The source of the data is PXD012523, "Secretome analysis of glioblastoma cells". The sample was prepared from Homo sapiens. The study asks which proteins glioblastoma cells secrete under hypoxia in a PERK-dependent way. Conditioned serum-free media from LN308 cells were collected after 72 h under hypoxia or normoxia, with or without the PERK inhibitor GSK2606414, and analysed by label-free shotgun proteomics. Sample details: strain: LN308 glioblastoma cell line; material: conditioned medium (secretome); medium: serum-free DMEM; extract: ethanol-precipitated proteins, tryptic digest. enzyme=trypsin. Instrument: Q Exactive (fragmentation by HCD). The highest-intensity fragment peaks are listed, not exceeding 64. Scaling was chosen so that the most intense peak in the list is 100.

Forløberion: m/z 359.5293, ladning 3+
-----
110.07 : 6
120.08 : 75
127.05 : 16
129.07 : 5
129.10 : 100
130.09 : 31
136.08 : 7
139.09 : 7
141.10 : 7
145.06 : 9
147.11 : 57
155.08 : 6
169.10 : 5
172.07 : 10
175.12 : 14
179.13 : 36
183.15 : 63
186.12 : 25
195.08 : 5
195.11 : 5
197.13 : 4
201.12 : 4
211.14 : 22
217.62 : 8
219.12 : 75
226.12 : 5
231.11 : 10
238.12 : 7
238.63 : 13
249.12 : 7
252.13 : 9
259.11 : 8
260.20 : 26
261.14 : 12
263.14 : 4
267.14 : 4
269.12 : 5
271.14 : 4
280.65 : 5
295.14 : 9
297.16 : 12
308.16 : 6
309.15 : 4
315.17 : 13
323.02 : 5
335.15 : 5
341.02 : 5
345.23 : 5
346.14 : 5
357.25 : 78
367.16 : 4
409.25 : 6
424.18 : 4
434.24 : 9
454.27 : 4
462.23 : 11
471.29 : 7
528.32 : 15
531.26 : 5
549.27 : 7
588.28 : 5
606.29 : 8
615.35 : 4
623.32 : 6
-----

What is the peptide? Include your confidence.
* GKEFSGNPIK (0.99)

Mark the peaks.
[(147.11, "y1"), (260.20, "y2"), (357.25, "y3"), (179.13, "y3(2+)"), (471.29, "y4"), (528.32, "y5"), (615.35, "y6"), (186.12, "b2"), (315.17, "b3"), (462.23, "b4"), (549.27, "b5"), (606.29, "b6"), (129.10, "y1-18"), (130.09, "y1-17"), (454.27, "y4-17"), (169.10, "b2-17"), (297.16, "b3-18"), (531.26, "b5-18"), (588.28, "b6-18"), (434.24, "a4"), (127.05, "int SG-18"), (145.06, "int SG"), (172.07, "int GN"), (183.15, "int PI-28"), (211.14, "int PI"), (269.12, "int GNP"), (120.08, "immonium F")]

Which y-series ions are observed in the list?
y1, y2, y3, y4, y5 and y6.